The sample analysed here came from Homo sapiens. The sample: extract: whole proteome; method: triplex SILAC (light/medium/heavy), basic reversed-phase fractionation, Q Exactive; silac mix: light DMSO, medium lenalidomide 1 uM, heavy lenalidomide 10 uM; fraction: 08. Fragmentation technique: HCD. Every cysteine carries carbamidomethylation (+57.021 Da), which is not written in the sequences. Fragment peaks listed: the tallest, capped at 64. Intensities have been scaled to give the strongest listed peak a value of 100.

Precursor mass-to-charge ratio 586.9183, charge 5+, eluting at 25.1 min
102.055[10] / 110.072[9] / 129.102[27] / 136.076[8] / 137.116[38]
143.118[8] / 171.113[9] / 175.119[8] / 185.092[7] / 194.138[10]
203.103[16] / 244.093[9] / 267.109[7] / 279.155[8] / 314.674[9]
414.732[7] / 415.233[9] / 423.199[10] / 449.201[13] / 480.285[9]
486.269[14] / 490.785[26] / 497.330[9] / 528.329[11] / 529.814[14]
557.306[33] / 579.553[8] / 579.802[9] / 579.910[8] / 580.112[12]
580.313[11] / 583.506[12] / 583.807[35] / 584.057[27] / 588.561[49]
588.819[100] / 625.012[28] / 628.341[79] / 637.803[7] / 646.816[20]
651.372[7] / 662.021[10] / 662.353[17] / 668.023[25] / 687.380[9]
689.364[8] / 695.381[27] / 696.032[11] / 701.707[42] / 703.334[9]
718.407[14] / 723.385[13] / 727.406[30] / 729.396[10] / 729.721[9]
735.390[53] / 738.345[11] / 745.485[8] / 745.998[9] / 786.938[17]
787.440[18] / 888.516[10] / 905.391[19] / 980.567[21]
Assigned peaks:
y(1) +R	175.119
y(4) +PQK	528.329
y(8)	980.567
y(8)++	490.785
y(13)++	718.407
y(14)++ +H	786.938
y(17)+++ +TAQ	625.012
y(18)+++ +E	668.023
y(19)+++ +T	701.707
y(20)+++ +T	735.390
b(5)	415.233
b(6) +A	486.269
b(7) +A	557.306
b(7)++	279.155
b(8) +A	628.341
b(8)++	314.674
b(9) +V	727.406
b(10)++ +T	414.732
p-NH3^5	583.506
internal-AV-CO	143.118
internal-AV	171.113
internal-TT-H2O	185.092
internal-TT	203.103
E immonium	102.055
H immonium	110.072
y(14)++ M+1	787.440
Candidate sequences:
1. KSGAAAAAVTTETAQHAQGAKPQVQPQKR: almost certain
Modifications: none
Calculated monoisotopic mass: 2929.5482 Da
Matched intensity: 46%
From protein: Ferrochelatase, mitochondrial (FECH, P22830)
Protein positions: 37-65
Precursor neutral mass: 2929.555 Da